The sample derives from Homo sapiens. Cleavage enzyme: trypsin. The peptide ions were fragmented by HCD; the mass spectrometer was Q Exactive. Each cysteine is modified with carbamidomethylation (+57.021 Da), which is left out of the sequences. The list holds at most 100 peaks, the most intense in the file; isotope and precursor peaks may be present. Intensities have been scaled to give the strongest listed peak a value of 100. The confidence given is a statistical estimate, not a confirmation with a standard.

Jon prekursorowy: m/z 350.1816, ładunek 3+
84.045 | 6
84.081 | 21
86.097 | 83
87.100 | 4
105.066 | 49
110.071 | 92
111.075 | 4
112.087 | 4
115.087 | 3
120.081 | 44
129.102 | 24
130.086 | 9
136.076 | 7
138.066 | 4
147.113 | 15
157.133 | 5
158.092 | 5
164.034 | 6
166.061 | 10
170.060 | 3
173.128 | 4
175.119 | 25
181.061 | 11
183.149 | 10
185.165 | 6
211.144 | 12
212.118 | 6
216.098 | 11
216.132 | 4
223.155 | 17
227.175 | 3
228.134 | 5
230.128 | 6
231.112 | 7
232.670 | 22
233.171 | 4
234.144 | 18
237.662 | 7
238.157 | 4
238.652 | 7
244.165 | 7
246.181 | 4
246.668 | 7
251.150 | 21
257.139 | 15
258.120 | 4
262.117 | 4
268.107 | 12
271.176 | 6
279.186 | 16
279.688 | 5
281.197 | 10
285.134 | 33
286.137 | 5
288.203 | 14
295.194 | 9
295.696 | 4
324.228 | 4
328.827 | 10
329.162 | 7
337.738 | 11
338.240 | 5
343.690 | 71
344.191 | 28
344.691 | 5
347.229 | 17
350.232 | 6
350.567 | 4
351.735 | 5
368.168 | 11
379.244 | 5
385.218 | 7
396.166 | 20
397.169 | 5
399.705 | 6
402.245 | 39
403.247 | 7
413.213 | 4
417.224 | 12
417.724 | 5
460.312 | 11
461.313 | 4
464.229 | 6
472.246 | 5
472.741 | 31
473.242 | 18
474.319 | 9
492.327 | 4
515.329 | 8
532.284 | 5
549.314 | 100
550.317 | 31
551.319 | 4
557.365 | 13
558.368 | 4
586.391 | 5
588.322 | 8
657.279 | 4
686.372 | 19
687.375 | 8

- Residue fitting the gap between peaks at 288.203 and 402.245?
  The gap is 114.042, which matches asparagine (N), residue mass 114.043.

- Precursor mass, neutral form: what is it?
  Computed: 1047.523 Da. Method: (m/z − 1.00728) × 3.

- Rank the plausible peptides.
  SQFHFNLR
Match probability: 0.99

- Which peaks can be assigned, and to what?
  549.31  y4
110.07  imm(H)
86.10  imm(L/I)
343.69  y5 2+
120.08  imm(F)
402.25  y3
285.13  int. FH
550.32  y4 isotope
472.74  y7-NH3 2+
344.19  y5 2+ isotope
175.12  y1
686.37  y5
473.24  y7-NH3 2+ isotope
257.14  int. FH-CO
288.20  y2
417.22  y6 2+
216.10  b2
687.38  y5 isotope
403.25  y3 isotope
385.22  y3-NH3
84.05  imm(Q-NH3)
271.18  y2-NH3
417.72  y6 2+ isotope
344.69  y5 2+ 2nd isotope
286.14  int. FH isotope
532.28  y4-NH3
228.13  int. NL
158.09  y1-NH3
551.32  y4 2nd isotope
262.12  int. FN
112.09  imm(R-NH3)
111.08  imm(H) isotope
87.10  imm(L/I) isotope

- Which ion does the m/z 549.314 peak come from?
  Peak m/z 549.314 -> y4: the last 4 residues (FNLR), charge 1+.